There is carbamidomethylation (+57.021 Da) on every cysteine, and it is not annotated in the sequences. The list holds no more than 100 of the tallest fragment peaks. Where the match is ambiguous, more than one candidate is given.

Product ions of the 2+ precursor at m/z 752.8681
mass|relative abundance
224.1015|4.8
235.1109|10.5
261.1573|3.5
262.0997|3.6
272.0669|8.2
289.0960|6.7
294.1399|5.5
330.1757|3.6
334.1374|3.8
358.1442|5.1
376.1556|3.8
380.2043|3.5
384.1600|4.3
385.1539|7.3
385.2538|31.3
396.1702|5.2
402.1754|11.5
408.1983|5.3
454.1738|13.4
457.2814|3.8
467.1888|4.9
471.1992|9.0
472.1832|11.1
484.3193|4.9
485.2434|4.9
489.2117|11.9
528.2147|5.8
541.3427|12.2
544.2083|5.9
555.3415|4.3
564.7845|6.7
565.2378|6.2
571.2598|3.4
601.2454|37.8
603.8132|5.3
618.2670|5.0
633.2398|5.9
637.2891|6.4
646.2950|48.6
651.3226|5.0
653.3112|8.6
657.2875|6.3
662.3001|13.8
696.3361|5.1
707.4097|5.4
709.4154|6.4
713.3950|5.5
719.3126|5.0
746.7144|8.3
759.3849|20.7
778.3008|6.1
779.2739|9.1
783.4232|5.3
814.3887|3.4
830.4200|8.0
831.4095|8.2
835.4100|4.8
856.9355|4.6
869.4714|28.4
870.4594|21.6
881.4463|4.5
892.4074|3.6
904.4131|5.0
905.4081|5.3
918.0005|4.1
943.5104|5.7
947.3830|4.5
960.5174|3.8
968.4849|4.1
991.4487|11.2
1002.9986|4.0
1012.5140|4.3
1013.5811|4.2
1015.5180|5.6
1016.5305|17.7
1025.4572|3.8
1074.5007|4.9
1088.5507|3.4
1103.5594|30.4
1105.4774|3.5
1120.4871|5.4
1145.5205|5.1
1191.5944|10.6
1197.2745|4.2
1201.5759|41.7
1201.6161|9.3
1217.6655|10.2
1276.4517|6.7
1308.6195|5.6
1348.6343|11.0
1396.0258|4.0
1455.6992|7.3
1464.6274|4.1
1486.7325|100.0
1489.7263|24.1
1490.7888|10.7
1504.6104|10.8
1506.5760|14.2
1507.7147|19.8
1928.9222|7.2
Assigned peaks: 385.2538 = y(3), 1103.5594 = y(10), 869.4714 = y(8), 1016.5305 = y(9), 541.3427 = y(5), 489.2117 = b(4), 402.1754 = b(3), 472.1832 = b(4)-NH3, 779.2739 = b(6)-NH3, 471.1992 = b(4)-H2O, 272.0669 = b(2)-NH3, 385.1539 = b(3)-NH3, 289.0960 = b(2), 778.3008 = b(6)-H2O, 1120.4871 = b(10), 618.2670 = b(5)-H2O, 484.3193 = y(4), 947.3830 = b(8)-NH3
Best match: QCLSFCPAGVPIR
Match probability: 0.99
Other contenders: nothing close
Calculated mass: 1503.7326 Da
Intensity explained: 23%
Order not fixed by the main ion series: Q1-C2, C6-A8, P11-R13

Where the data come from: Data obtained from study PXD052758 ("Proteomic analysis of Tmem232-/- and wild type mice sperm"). Sample from Mus musculus. Digestion: trypsin. Instrument = timsTOF Pro. Peaks come from MaxQuant's processed lists, in which most multiply charged fragments are given as 1+.